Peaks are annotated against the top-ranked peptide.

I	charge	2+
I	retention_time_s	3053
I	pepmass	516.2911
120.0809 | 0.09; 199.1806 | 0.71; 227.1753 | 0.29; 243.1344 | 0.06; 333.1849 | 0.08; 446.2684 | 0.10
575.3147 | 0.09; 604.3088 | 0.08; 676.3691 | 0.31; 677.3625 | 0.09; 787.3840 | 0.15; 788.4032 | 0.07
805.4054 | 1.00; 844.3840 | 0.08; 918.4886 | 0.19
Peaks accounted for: [(333.1849, "y3"), (446.2684, "y4"), (575.3147, "y5"), (805.4054, "y7"), (918.4886, "y8"), (227.1753, "b2"), (199.1806, "a2"), (243.1344, "int(IE)")]
Possible peptides:
#1 IIETELSAR, probability 0.99
Mods: none
Chemical formula: C44H78N12O16
Calculated mass: 1030.5659 Da
Matched intensity: 74%
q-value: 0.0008
Taxon: Hypsibius exemplaris

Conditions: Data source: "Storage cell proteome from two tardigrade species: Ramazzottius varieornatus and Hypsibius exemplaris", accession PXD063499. Species in the dataset: Ramazzottius varieornatus and Hypsibius exemplaris. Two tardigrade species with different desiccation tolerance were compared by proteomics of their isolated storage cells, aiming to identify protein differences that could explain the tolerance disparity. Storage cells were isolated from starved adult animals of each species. Storage cells from 100 starved adults per replicate isolated in HBSS, filtered (35 µm), processed with iST kit (lysis, trypsin digestion); nanoLC C18 120 min gradient, Orbitrap Exploris 480 with FAIMS (CV -45/-60), DDA HCD. The sample: material: storage cells; treatment: starved 48 h. Peptides were generated by digestion with trypsin. The instrument was Orbitrap Exploris 480, and the fragmentation method was HCD.